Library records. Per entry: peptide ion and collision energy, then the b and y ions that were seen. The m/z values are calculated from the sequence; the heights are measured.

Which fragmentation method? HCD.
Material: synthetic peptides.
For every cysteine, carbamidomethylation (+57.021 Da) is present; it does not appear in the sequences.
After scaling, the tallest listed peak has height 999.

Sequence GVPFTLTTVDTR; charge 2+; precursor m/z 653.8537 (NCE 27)
157.097 20 b2
254.150 20 b3
276.167 210 y2
391.194 30 y3
490.262 30 y4
502.266 10 b5
575.809 999 y10++
591.310 90 y5
615.350 10 b6
625.343 10 y11++
692.357 200 y6
805.441 110 y7
906.489 230 y8
1053.557 60 y9
1150.610 60 y10

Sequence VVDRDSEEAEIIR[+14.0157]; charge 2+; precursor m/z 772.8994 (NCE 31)
189.135 679 y1
199.144 70 b2
415.303 300 y3
470.272 120 b4
585.299 110 b5
616.318 999 y10++
673.831 90 y11++
744.425 110 y6
801.374 90 b7
930.416 240 b8
960.500 260 y8
1075.527 130 y9
1130.496 529 b10
1243.580 290 b11
1356.664 290 b12

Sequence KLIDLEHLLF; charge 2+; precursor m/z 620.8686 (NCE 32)
166.086 70 y1
242.186 60 b2
279.170 170 y2
355.270 70 b3
425.245 999 b7++
470.297 60 b4
481.787 519 b8++
529.313 80 y4
538.329 160 b9++
583.381 20 b5
658.356 20 y5
712.424 240 b6
771.440 40 y6
849.483 539 b7
886.467 80 y7
962.567 250 b8
999.551 140 y8
1075.651 20 b9
1112.635 70 y9

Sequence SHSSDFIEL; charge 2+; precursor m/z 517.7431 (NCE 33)
132.102 450 y1
225.098 280 b2
261.145 60 y2
312.130 110 b3
399.162 20 b4
514.189 320 b5
661.258 999 b6
774.342 350 b7
903.384 130 b8

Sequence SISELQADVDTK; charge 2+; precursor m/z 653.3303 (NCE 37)
147.113 170 y1
201.123 859 b2
248.160 999 y2
288.155 210 b3
363.187 539 y3
417.198 110 b4
462.256 509 y4
530.282 20 b5
577.283 360 y5
648.320 609 y6
776.378 240 y7
889.463 290 y8
1018.505 60 y9
1105.537 320 y10

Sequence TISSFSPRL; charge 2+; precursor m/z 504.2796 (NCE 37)
132.102 270 y1
215.139 150 b2
385.256 80 y3
472.288 100 y4
619.356 110 y5
706.388 150 y6
793.420 999 y7

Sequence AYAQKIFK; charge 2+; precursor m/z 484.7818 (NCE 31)
147.113 160 y1
235.108 380 b2
294.181 190 y2
306.145 60 b3
367.732 150 y6++
407.265 140 y3
434.203 30 b4
449.263 300 y7++
535.360 160 y4
562.298 20 b5
663.419 180 y5
675.382 100 b6
734.456 999 y6
822.451 40 b7
897.519 100 y7

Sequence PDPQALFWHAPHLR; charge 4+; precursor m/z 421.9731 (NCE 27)
175.119 260 y1
213.087 140 b2
288.203 999 y2
297.180 20 y5++
310.140 20 b3
355.191 130 y8+++
365.709 450 y6++
392.886 40 y9+++
416.565 20 y10+++
425.262 30 y3
438.198 300 b4
458.749 280 y7++
459.251 140 y11+++
491.602 170 y12+++
509.235 500 b5
522.315 519 y4
529.944 20 y13+++
532.283 569 y8++
588.825 120 y9++
593.352 390 y5
622.320 90 b6
624.343 120 y10++
688.373 110 y11++
699.341 140 b12++
730.411 220 y6
769.388 20 b7
916.490 20 y7

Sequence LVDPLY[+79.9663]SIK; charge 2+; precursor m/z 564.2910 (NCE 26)
147.113 20 y1
213.160 420 b2
328.187 290 b3
347.229 20 y3
400.701 170 y6++
458.215 230 y7++
507.749 20 y8++
590.259 50 y4
703.343 40 y5
800.395 759 y6
915.422 999 y7
1014.491 70 y8

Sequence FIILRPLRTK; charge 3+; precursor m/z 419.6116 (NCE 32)
261.160 40 b2
385.753 20 y6++
442.295 110 y7++
498.837 999 y8++
555.380 350 y9++
614.398 90 y5

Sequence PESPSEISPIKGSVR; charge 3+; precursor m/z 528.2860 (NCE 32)
175.119 110 y1
227.103 589 b2
273.672 40 y5++
274.187 10 y2
314.135 410 b3
361.219 20 y3
378.740 300 y7++
418.241 280 y4
422.256 170 y8++
478.798 80 y9++
498.219 20 b5
543.319 90 y10++
546.336 280 y5
586.835 200 y11++
627.262 210 b6
635.362 889 y12++
659.420 70 y6
678.878 999 y13++
740.346 40 b7
743.399 340 y14++
756.473 529 y7
827.378 50 b8
843.505 460 y8
924.431 20 b9
956.589 160 y9
1085.631 80 y10
1172.663 100 y11